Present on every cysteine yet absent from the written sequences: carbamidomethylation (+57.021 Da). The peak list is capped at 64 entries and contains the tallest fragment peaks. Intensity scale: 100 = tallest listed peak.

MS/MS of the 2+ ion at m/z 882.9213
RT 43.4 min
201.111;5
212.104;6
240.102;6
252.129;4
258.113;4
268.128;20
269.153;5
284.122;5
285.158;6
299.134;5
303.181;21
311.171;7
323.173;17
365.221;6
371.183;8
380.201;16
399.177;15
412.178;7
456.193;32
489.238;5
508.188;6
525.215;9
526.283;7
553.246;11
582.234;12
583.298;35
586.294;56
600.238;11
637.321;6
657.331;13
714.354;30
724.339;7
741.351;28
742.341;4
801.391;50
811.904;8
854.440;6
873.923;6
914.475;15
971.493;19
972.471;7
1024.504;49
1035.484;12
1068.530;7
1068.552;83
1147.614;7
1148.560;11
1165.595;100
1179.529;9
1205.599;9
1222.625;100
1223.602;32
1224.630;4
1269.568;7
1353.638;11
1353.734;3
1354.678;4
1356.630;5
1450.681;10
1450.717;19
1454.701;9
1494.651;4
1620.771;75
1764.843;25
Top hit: GSP[Oxidation]GPMGPPGLSGAPGEAGR
Match probability: 80%
Lower-ranked matches: GSPGPM[Oxidation]GPPGLSGAPGEAGR (20%)
Measured neutral mass: 1763.828 Da
Identified fragments, taking the likeliest candidate: b3-H2O (240.10); b3 (258.11); internal-P[Oxidation]GP (268.13); internal-PGE (284.12); y3 (303.18); internal-PPGL (365.22); b5 (412.18); internal-P[Oxidation]GPMG (456.19); y5 (489.24); b6-H2O (525.22); internal-P[Oxidation]GPMGP (553.25); b7-H2O (582.23); y13 2+ (583.30); y6 (586.29); b7 (600.24); y7 (657.33); y8 (714.35); y9 (801.39); prec-H2O 2+ (873.92); y10 (914.48); y11 (971.49); y12 (1068.55); y13-NH3 (1148.56); y13 (1165.60); b14 (1179.53); y14-NH3 (1205.60); y14 (1222.63); y15 (1353.64); y16 (1450.72); y18 (1620.77); prec (1764.84)

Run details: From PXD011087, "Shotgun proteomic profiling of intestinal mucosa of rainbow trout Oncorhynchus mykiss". This sample is of Oncorhynchus mykiss origin. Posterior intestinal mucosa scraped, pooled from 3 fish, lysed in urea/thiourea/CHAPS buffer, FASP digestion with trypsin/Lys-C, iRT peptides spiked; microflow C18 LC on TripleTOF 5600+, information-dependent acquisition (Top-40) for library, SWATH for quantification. Proteolytic enzyme: trypsin. Instrument: TripleTOF 5600.